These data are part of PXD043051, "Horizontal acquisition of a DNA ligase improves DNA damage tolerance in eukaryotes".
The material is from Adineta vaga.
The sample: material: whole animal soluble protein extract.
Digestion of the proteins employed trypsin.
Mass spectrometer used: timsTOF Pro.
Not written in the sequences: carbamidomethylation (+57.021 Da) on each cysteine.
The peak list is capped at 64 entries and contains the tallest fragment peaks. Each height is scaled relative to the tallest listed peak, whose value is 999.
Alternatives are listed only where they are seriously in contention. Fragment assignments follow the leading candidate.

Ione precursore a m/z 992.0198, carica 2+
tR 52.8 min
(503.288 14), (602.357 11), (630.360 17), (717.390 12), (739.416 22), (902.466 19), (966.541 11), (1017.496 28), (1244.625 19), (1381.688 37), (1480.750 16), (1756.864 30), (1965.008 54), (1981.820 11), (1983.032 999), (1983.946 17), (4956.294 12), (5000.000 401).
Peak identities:
- 630.36: y6
- 717.39: y7 +S
- 902.47: y9 +NA
- 1017.50: y10 +D
- 1244.63: y12 +NI
- 1381.69: y13 +H
- 1480.75: y14 +V
- 1756.86: y16 +FE
- 503.29: b4
- 602.36: b5 +V
- 739.42: b6 +H
- 966.54: b8 +NI
- 1983.03: parent
Possible peptides:
1) IIFEVHNIDNASPATVSR, 0.70
2) LIFEVHNIDNASPATVSR, 0.20
The I/L forms fit the peaks equally well.
Measured neutral mass: 1982.025 Da